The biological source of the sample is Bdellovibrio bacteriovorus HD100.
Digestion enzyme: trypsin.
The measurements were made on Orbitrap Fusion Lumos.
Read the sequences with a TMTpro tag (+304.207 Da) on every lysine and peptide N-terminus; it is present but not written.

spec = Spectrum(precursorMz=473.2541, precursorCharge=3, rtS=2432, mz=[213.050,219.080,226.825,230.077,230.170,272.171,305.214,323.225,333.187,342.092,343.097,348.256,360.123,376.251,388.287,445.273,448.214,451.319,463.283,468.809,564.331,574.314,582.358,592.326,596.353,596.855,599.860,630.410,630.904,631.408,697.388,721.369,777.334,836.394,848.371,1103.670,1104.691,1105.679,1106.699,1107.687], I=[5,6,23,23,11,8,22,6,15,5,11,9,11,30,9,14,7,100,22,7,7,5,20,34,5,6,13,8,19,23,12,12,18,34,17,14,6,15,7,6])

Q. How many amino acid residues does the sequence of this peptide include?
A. It contains 7 residues.

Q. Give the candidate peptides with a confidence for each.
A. ASEEDMK
Match confidence: very strong

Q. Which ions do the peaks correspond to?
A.
  305.214 cleaved tag
  348.256 a1+
  376.251 b1+
  445.273 b2-H2O+
  451.319 y1+
  463.283 b2+
  564.331 a3+
  574.314 b3-H2O+
  582.358 y2+
  592.326 b3+
  697.388 y3+
  721.369 b4+
  836.394 b5+

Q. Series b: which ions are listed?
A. b1, b2, b3, b4 and b5.

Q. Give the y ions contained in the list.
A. y1, y2 and y3.

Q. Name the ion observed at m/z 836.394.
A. The peak at m/z 836.394 belongs to b5+, i.e. the first 5 residues (ASEED), charge 1+.

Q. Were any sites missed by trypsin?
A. None.